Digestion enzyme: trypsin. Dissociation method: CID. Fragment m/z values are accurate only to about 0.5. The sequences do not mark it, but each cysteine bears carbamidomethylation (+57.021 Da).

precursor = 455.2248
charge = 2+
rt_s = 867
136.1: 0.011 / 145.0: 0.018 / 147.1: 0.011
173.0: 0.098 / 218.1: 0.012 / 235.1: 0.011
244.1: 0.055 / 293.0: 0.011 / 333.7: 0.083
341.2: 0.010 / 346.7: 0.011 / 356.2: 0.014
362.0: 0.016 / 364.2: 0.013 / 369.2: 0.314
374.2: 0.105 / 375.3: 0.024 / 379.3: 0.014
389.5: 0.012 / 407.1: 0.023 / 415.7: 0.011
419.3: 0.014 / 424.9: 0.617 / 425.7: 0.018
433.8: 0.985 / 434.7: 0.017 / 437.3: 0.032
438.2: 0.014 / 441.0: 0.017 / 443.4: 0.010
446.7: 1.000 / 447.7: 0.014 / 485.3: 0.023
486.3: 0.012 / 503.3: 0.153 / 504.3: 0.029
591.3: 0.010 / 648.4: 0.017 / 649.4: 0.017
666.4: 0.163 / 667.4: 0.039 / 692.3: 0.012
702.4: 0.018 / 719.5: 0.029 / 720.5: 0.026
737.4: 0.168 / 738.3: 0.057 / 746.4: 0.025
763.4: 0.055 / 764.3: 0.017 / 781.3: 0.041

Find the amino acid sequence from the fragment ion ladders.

Neutral mass 908.435 Da (precursor m/z 455.2248, 2+).

The y ions, taken from the C-terminus, build up from water plus a proton (19.018):
y? 374.2: +355.2 = an unresolved gap
y? 503.3: +129.1 = E
y? 666.4: +163.1 = Y
y? 737.4: +71.0 = A
From the final y ion to the full peptide (MH+): 172.0 = a gap consistent with A + T, or D + G

b-ion series, N-terminus onward, starting at 1.007 (a proton):
b? 173.0: +172.0 = a gap consistent with A + T, or D + G
b? 244.1: +71.1 = A
b? 407.1: +163.0 = Y
b? 763.4: +356.3 = an unresolved gap
From the last b ion to the whole peptide (MH+, less water): 128.0 = K/Q

Given the precursor mass, the b ion at 763.4 and the y ion at 374.2 break bonds that are 227.2 apart: a gap consistent with A + R, or K/Q + V, or L/I + N

Result: [172.0]AYE[227.2](K/Q), incomplete where a mass is shown.

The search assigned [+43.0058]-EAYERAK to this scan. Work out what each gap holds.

Gap 172.0 -> [+43.0058]-E (172.048)
Gap 227.2 -> RA (227.138)
Whole peptide: calculated 908.435 Da, measured 908.435.

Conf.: highly likely, 90%
Matched peaks:
173.0: b1
244.1: b2
333.7: y5++
369.2: y6++
374.2: y3
375.3: y3 13C
407.1: b3
485.3: y4-H2O
503.3: y4
504.3: y4 13C
666.4: y5
667.4: y5 13C
719.5: y6-H2O
737.4: y6
738.3: y6 13C
746.4: b6-NH3
763.4: b6
764.3: b6 13C